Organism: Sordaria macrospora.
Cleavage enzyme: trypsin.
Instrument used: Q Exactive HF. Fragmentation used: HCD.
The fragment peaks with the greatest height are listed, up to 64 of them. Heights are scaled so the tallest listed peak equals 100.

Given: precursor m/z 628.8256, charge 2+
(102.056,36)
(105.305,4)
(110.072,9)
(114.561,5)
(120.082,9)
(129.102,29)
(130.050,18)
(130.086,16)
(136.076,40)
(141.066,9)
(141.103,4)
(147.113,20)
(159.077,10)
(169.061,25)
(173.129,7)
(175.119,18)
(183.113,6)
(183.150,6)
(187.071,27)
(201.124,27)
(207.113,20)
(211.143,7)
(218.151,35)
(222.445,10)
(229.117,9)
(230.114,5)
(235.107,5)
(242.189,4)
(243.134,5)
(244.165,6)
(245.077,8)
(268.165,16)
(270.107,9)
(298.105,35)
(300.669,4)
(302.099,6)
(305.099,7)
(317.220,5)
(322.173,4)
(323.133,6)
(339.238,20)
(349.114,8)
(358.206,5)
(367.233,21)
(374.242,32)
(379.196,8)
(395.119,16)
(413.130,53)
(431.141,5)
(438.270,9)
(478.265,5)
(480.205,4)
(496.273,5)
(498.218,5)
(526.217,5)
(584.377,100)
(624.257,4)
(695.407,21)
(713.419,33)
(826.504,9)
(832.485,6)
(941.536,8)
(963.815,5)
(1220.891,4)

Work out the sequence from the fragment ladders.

The precursor ion (m/z 628.8256, charge 2+) has a neutral mass of 1255.637 Da.

We read the y series from the C-terminus, starting from water plus a proton (19.018):
y1 147.113: +128.095 = K
y2 218.151: +71.038 = A
y3 317.220: +99.069 = V
y4 374.242: +57.022 = G
y6 584.377: +210.135 = a gap that could be L/I + P
y7 713.419: +129.042 = E
y8 826.504: +113.085 = L/I
y9 941.536: +115.032 = D
Last y -> MH+ (whole peptide): 315.11 = a gap that could be E + W

b ladder (N-terminus first), start = proton (1.007):
b(n) 187.071: +186.064 = a gap that could be W, or A + D, or E + G
b(n) 431.141: +244.070 = a gap that could be D + E, or M(+15.99) + P

The complement of y 941.536 lies 129.04 from b 187.071: E

Together the steps give [gap 186.064]EDLE[gap 210.135]GVAK, with each open stretch written as its mass. L is written for L/I.

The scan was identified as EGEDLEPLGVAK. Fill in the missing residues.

186.064 Da is EG, whose residues add up to 186.064.
210.135 Da is PL, whose residues add up to 210.137.
Peptide mass: 1255.630 Da (calculated).

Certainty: 99%
What each peak is: 102.056 a1 | 129.102 y1-18 | 130.086 y1-17 | 147.113 y1 | 159.077 a2 | 169.061 b2-18 | 183.150 internal PL-28 | 187.071 b2 | 201.124 y2-17 | 211.143 internal PL | 218.151 y2 | 229.117 internal DL | 243.134 internal LE | 245.077 internal ED | 268.165 internal PLG | 298.105 b3-18 | 302.099 internal GED | 317.220 y3 | 367.233 internal PLGV | 374.242 y4 | 413.130 b4-18 | 431.141 b4 | 438.270 internal PLGVA | 526.217 b5-18 | 584.377 y6 | 695.407 y7-18 | 713.419 y7 | 826.504 y8 | 941.536 y9